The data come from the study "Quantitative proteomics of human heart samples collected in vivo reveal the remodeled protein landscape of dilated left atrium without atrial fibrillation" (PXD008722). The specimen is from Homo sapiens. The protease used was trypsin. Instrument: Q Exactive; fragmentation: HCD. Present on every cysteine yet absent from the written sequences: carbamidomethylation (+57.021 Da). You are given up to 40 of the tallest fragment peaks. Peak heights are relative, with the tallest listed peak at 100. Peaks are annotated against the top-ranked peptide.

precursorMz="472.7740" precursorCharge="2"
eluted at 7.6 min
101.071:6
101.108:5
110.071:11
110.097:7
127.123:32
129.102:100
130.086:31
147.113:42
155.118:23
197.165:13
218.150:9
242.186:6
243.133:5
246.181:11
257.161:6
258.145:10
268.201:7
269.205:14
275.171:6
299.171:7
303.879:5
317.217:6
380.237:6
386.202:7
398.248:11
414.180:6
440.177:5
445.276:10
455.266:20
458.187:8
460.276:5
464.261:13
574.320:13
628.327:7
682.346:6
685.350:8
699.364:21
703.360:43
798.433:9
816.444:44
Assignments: 147.113 is y1, 246.181 is y2, 317.217 is y3, 445.276 is y5, 574.320 is y6, 703.360 is y7, 816.444 is y8, 242.186 is b2, 628.327 is b6, 699.364 is b7, 798.433 is b8, 129.102 is y1-H2O, 130.086 is y1-NH3, 685.350 is y7-H2O, 101.108 is a1, 464.261 is p-NH3(2+), 243.133 is int. LE, 299.171 is int. GAAV
Match: KLEEGAAVK
Confidence in the match: confident, 99%
Calculated monoisotopic mass: 943.5338 Da
Share of listed intensity explained: 63%
Cleavages seen: 7 of 8
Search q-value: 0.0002
Protein: CapZ-interacting protein (RCSD1, Q6JBY9)
Protein positions: 338-346
Observed mass: 943.533 Da
Residues the ladder does not order: G5-A6